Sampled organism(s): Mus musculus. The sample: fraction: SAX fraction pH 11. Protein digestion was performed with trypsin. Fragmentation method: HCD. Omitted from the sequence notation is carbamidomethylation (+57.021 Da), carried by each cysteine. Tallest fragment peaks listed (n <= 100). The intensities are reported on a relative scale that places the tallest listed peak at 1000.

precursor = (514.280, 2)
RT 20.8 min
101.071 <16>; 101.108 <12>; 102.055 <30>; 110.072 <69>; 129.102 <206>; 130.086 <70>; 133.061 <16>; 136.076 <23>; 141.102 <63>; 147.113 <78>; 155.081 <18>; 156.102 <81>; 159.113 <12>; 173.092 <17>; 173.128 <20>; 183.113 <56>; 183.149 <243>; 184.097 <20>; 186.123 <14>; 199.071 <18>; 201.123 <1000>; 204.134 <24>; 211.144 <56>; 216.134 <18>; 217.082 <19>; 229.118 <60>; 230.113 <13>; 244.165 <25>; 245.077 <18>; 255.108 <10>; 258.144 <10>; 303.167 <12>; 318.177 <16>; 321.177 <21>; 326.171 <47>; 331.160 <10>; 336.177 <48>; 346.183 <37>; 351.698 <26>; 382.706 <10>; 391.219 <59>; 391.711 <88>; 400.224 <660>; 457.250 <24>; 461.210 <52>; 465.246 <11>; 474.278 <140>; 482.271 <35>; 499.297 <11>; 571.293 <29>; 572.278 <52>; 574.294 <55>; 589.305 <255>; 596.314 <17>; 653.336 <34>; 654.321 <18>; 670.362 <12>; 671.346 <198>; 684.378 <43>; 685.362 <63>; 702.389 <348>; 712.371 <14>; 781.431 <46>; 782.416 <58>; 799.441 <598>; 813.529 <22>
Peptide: DIPLDRNGK - almost certain, 99%
Mods: none
Monoisotopic mass: 1026.5458 Da
Measured neutral mass: 1026.545 Da
Order not fixed by the main ion series: D1-I2
Peak identities: a2 201.123 | y7 2+ 400.224 | y7 799.441 | y6 702.389 | y5 589.305 | IP-CO internal 183.149 | y1-H2O 129.102 | y4 474.278 | y7-NH3 2+ 391.711 | y1 147.113 | y1-NH3 130.086 | y6-NH3 685.362 | b2 229.118 | y7-H2O 2+ 391.219 | y7-NH3 782.416 | IP internal 211.144 | y5-NH3 572.278 | b3 326.171 | y7-H2O 781.431 | y6-H2O 684.378 | PLDR internal 482.271 | PLDRNG internal 653.336 | y5-H2O 571.293 | y6 2+ 351.698 | y4-NH3 457.250 | y2 204.134 | PLDRN internal 596.314 | y3 318.177 | y2-H2O 186.123 | Imm-K 101.108